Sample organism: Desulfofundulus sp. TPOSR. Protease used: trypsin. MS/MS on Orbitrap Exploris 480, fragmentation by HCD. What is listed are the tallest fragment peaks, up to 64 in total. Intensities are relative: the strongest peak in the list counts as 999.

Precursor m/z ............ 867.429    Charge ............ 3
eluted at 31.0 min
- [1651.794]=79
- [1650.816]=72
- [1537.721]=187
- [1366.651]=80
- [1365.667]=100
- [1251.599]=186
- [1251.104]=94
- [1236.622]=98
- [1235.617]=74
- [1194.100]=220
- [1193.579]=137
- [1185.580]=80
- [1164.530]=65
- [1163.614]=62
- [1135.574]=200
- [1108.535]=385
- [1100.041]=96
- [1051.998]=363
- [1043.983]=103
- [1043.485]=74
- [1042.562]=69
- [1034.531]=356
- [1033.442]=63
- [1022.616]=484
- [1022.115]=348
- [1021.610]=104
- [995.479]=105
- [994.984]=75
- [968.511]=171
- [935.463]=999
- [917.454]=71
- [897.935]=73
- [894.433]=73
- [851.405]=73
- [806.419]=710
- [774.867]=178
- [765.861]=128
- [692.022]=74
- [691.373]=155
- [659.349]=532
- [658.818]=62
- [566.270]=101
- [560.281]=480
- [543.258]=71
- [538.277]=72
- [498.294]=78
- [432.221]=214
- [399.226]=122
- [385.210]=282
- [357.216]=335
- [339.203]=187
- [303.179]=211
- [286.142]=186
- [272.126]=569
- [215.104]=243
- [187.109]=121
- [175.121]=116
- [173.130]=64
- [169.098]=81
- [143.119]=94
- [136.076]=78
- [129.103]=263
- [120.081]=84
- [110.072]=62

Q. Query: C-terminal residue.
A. R, arginine.

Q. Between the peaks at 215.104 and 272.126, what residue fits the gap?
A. The residue matching the gap of 57.022 is glycine (G), residue mass 57.021.

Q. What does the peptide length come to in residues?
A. The peptide has 24 residues.

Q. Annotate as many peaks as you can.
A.
| m/z | ion |
|---|---|
| 175.12 | y1 +R |
| 303.18 | y3 +GA |
| 432.22 | y4 +E |
| 560.28 | y5 +Q |
| 659.35 | y6 +V |
| 806.42 | y7 +F |
| 935.46 | y8 +E |
| 1034.53 | y9 +V |
| 1135.57 | y10 +T |
| 1236.62 | y11 +T |
| 1365.67 | y12 +E |
| 1537.72 | y14 +GD |
| 1650.82 | y15 +L |
| 894.43 | y16^2 +H |
| 994.98 | y18^2 +NS |
| 1052.00 | y19^2 +N |
| 1108.54 | y20^2 +I |
| 1193.58 | y22^2 +GL |
| 1251.10 | y23^2 +D |
| 215.10 | b2 +VD |
| 272.13 | b3 +G |
| 385.21 | b4 +L |
| 498.29 | b5 +I |
| 1235.62 | b12 |
| 897.94 | b17^2 |
| 543.26 | y5-NH3 |
| 917.45 | y8-H2O |
| 1043.49 | y19-NH3^2 |
| 774.87 | b15-H2O^2 |
| 187.11 | a2 |
| 357.22 | a4 |
| 286.14 | DGL internal |
| 399.23 | DGLI internal |
| 110.07 | Imm-H |
| 120.08 | Imm-F |
| 995.48 | y18^2 M+1 |
| 1043.98 | y19-NH3^2 M+1 |
| 1251.60 | y23^2 M+1 |

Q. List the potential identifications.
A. VDGLINNSHLGDETTVEFVQEGAR
P(correct): 99%

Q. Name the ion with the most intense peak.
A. The ion y8 accounts for m/z 935.463: the last 8 residues (EFVQEGAR), charge 1+.